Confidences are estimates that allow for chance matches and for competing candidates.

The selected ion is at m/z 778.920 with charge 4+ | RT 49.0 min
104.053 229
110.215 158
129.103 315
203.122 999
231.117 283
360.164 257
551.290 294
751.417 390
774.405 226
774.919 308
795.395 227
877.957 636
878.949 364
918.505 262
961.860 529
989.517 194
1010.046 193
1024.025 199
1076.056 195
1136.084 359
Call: MVELLKQPQYKPMNVAEQVISLFAGTR with a sodium ion in place of a proton (+21.982 Da) (unlocalised) (prob. 0.40)
Precursor neutral mass: 3111.651 Da
Assigned peaks:
203.122 → a(2)
877.957 → y(16)(2+)
751.417 → y(7)
1136.084 → y(20)(2+)
551.290 → y(5)
231.117 → b(2)
918.505 → y(24)(3+)
360.164 → b(3)
104.053 → imm(M)
774.405 → parent-H2O(4+)

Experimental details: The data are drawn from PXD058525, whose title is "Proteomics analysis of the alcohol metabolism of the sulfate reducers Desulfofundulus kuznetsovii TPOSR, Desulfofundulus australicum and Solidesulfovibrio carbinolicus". Conditions of this sample: material: cells; genotype: wild type; treatment: electron donor: ethanol; dose: 20 mM; medium: sulfate basal medium with cobalt and vitamin B12; time: mid-exponential phase. Digest: trypsin. Fragment spectra were generated by HCD and measured on Orbitrap Exploris 480.